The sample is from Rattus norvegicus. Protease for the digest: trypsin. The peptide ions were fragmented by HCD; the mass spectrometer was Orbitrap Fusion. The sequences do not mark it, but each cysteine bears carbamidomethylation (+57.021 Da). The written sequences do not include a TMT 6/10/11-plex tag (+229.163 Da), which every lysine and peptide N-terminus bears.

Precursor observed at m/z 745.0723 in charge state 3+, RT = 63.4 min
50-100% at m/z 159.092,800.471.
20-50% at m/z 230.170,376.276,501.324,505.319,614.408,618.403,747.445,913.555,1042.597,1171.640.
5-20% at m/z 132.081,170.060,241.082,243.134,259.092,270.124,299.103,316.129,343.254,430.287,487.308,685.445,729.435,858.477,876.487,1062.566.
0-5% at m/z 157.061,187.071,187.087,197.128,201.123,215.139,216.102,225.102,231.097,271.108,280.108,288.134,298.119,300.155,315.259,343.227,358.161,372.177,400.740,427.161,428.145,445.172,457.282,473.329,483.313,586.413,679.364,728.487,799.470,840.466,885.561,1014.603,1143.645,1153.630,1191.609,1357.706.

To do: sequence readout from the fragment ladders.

Precursor (3+) at m/z 745.0723: neutral mass 2232.195 Da.

y series, C-terminal residue first, counted from water plus a proton (19.018):
y1 376.276: +357.258 = K(+229.16)
y2 505.319: +129.043 = E
y3 618.403: +113.084 = L/I
y4 747.445: +129.042 = E
y5 876.487: +129.042 = E
y6 1062.566: +186.079 = W
y7 1191.609: +129.043 = E
Last y ion to whole peptide (MH+): 1041.59 = an open gap

In the b series, reading runs from the N-terminus and begins at a proton (1.007):
b1 343.254: +342.247 = L/I with the terminal +229.16
b2 430.287: +87.033 = S
b3 501.324: +71.037 = A
b4 614.408: +113.084 = L/I
b5 685.445: +71.037 = A
b6 800.471: +115.026 = D
b7 913.555: +113.084 = L/I
b8 1042.597: +129.042 = E
b9 1171.640: +129.043 = E

Match: LSALADLEEWEELEK, calculated mass 2232.193 Da. Caveat: nothing in these steps tells L from I.

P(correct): 99%
Peak labels: {"y1 +K": 376.276, "y2 +E": 505.319, "y3 +L": 618.403, "y4 +E": 747.445, "y5 +E": 876.487, "y6 +W": 1062.566, "y7 +E": 1191.609, "b1 +L": 343.254, "b2 +S": 430.287, "b3 +A": 501.324, "b4 +L": 614.408, "b5 +A": 685.445, "b6 +D": 800.471, "b7 +L": 913.555, "b8 +E": 1042.597, "b9 +E": 1171.640, "y2-H2O": 487.308, "y4-H2O": 729.435, "y5-H2O": 858.477, "b3-H2O": 483.313, "b9-H2O": 1153.630, "a1": 315.259, "a3": 473.329, "a4": 586.413, "a7": 885.561, "a8": 1014.603, "a9": 1143.645, "internal-AD": 187.071, "internal-LE-CO": 215.139, "internal-EE-CO": 231.097, "internal-EE-H2O": 241.082, "internal-LE": 243.134, "internal-EE": 259.092, "internal-EW-CO": 288.134, "internal-EW-H2O": 298.119, "internal-LAD": 300.155, "internal-EW": 316.129, "internal-DLE": 358.161, "internal-LEE": 372.177, "internal-EEW-H2O": 427.161, "internal-EEW": 445.172, "immonium W": 159.092, "cleaved tag": 230.170}